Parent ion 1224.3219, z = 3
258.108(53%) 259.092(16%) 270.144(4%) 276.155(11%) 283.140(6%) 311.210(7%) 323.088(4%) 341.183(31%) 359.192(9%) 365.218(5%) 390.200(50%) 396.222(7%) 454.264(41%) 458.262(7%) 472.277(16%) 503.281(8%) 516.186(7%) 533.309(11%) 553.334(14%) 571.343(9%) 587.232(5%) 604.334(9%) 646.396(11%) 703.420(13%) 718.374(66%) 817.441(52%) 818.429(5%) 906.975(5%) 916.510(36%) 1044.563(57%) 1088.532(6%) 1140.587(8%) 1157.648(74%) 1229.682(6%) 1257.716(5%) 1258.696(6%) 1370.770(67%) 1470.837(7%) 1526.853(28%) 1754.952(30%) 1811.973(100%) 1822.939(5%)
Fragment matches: 258.108 int. GEA | 270.144 b3-18 | 276.155 y2 | 341.183 b4-18 | 359.192 b4 | 365.218 int. GPPL | 390.200 y3 | 454.264 b5-18 | 472.277 b5 | 503.281 y4 | 533.309 int. PPLGPA | 553.334 b6-18 | 571.343 b6 | 604.334 y5 | 718.374 y6 | 817.441 y7 | 916.510 y8 | 1044.563 y9 | 1157.648 y10 | 1370.770 y12 | 1526.853 y14 | 1754.952 y16 | 1811.973 y17
Proposed peptides:
1. SISALVSGGEANAGPPLGPALGPMGVNVLQVVNTINEK [high, 90%]
Mods: none | Elemental formula: C160H268N44O52S | Calculated mass: 3669.9400 Da | Share of listed intensity explained: 85% | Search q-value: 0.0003 | From protein: Large ribosomal subunit protein uL11 (rpl11p, A0A060HVY1) | Location: 6-43 | Precursor neutral mass: 3669.944 Da

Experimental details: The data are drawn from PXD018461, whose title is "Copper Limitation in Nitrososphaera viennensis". Source species: Nitrososphaera viennensis EN76. Recorded for this sample: strain: EN76; material: cells; treatment: copper limitation (TETA chelator); time: 13 days; extract: TRIzol protein extract. Proteolysis: trypsin. Source instrument: Q Exactive Plus. Fragment m/z values are singly charged equivalents where a charge could be assigned, and as recorded otherwise.